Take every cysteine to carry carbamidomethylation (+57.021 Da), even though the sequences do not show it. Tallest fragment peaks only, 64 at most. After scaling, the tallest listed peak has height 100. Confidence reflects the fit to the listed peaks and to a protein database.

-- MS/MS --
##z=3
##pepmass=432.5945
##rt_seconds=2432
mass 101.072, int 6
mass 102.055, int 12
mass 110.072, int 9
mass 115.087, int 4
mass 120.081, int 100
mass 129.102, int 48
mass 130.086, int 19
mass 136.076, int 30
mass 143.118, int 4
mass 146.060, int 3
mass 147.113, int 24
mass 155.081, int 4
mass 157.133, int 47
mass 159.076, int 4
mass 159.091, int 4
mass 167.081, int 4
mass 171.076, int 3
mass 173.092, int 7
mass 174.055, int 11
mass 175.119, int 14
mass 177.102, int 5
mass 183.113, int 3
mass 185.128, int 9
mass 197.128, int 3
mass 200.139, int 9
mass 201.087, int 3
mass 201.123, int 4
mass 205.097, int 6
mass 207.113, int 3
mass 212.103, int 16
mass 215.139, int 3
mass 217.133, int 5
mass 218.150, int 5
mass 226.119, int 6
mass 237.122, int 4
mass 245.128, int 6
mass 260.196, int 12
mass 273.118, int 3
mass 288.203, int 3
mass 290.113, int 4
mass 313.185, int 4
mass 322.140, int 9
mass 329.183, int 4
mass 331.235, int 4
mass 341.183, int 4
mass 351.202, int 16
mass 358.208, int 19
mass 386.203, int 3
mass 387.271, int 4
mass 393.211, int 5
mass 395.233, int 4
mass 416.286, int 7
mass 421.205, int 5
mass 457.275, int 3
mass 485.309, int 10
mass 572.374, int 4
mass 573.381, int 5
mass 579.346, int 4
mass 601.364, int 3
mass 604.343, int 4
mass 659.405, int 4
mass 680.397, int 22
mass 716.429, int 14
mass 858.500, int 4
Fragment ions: 147.113 y1+, 260.196 y2+, 485.309 y4+, 858.500 y8+, 129.102 y1-H2O+, 130.086 y1-NH3+, 101.072 Imm-Q
Plausible peptides:
  LPNISASKPQLK 0.90
PTMs: none
Precursor error: +0.6 ppm
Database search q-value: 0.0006
Observed mass: 1294.762 Da
Order not fixed by the main ion series: L1-I4, S5-K8, P9-Q10

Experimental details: Digestion enzyme: trypsin. The mass spectrometer used for acquisition was Q Exactive.